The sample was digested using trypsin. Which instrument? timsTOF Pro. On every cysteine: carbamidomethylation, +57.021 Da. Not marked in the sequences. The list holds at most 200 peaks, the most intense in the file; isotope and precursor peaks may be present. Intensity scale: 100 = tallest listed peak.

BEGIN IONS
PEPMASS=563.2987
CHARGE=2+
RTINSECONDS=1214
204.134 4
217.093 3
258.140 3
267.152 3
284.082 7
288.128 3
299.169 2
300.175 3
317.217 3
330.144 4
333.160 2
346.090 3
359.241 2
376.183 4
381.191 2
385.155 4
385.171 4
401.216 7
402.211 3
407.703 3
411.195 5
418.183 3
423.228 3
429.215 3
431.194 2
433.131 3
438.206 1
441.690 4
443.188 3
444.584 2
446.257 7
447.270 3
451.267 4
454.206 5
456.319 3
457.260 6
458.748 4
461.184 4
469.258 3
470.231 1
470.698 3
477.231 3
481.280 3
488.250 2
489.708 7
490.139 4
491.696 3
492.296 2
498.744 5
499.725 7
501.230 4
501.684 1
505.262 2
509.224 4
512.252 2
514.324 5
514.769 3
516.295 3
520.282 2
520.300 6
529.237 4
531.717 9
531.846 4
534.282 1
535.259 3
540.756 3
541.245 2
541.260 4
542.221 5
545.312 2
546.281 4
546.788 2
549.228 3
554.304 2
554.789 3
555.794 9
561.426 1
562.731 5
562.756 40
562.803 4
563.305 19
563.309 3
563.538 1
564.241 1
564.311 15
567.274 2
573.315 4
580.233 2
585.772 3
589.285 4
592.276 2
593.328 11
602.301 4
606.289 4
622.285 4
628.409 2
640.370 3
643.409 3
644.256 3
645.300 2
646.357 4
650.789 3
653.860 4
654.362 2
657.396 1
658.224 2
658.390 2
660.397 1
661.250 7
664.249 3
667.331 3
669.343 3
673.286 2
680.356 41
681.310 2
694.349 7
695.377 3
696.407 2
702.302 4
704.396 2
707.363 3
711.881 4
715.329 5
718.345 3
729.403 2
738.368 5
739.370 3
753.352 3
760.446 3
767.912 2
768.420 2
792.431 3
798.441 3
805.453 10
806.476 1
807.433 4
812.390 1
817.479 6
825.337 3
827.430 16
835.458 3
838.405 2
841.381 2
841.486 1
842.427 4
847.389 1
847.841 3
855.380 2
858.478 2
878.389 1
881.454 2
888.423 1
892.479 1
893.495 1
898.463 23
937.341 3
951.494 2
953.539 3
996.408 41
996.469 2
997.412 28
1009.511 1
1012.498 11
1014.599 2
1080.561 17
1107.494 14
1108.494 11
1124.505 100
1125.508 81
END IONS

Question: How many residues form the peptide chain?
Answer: 10 amino acid residues.

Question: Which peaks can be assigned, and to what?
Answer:
y2	204.134
b3	299.169
y3	317.217
b4-NH3	429.215
y4	446.257
precursor-NH3++	554.789
y5	593.328
y6	680.356
y7	827.430
y8-NH3	881.454
y8	898.463
y9	1012.498

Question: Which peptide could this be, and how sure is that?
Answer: INAFSFELGK
Conf.: 99%

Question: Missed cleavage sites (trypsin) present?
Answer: Zero.

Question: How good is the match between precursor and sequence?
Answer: The computed m/z is 563.3006; the error is therefore -3.3 ppm.